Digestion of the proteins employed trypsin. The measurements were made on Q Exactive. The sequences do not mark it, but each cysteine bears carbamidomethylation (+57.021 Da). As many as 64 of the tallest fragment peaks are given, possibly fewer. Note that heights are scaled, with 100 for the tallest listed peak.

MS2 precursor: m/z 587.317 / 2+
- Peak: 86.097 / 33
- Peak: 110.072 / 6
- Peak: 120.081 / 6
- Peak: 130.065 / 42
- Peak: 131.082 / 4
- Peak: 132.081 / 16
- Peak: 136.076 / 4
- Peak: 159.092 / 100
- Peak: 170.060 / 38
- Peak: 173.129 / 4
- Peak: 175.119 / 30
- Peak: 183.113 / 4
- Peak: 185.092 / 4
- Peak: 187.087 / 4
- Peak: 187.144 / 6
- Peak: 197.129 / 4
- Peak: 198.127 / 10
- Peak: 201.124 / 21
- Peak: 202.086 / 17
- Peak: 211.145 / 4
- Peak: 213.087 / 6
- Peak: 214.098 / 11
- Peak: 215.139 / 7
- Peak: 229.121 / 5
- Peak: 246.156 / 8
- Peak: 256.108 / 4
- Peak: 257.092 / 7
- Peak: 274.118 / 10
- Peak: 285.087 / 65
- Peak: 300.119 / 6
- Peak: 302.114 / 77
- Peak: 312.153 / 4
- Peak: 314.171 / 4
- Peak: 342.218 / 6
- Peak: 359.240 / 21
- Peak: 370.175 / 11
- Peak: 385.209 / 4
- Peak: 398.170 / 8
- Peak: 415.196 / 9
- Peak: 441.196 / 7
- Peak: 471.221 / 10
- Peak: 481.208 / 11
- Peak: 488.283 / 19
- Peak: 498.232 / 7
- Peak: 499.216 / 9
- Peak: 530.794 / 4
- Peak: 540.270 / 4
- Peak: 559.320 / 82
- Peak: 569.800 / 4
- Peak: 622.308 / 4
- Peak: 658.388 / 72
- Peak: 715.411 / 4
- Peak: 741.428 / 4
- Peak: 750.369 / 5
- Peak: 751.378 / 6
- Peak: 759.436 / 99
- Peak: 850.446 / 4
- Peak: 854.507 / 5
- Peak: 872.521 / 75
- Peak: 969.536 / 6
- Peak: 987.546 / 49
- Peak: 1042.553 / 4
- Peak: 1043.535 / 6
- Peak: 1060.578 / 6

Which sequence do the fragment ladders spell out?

The neutral mass is 1172.619 Da for the 2+ precursor at m/z 587.317.

Stepping through the y ions from the C-terminus, beginning from water plus a proton (19.018):
y1 175.119: +156.101 = R
y2 246.156: +71.037 = A
y3 359.240: +113.084 = L/I
y4 488.283: +129.043 = E
y5 559.320: +71.037 = A
y6 658.388: +99.068 = V
y7 759.436: +101.048 = T
y8 872.521: +113.085 = L/I
y9 987.546: +115.025 = D
Last y -> MH+ (whole peptide): 186.08 = W

The b ladder begins at 1.007 (a proton) and is read from the N-terminus:
b2 302.114: +301.107 = a gap that may be D + W (this step gives no order)
b3 415.196: +113.082 = L/I

The peptide in the match is WDLTVAELAR, at 1172.619 Da by calculation. The steps do not tell L from I, so the letters chosen there are not shown by the ladders.

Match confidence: confident, 99%
Ions assigned:
y1 175.119
y2 246.156
y3 359.240
y4 488.283
y5 559.320
y6 658.388
y7 759.436
y8 872.521
y9 987.546
b2 302.114
b3 415.196
y3-17 342.218
y7-18 741.428
y8-18 854.507
y9-18 969.536
b4-18 498.232
a2 274.118
int(TV-28) 173.129
int(TV-18) 183.113
int(LT-28) 187.144
int(LT-18) 197.129
int(TV) 201.124
int(LT) 215.139
int(AEL) 314.171
int(AELA) 385.209
imm(L/I) 86.097
imm(W) 159.092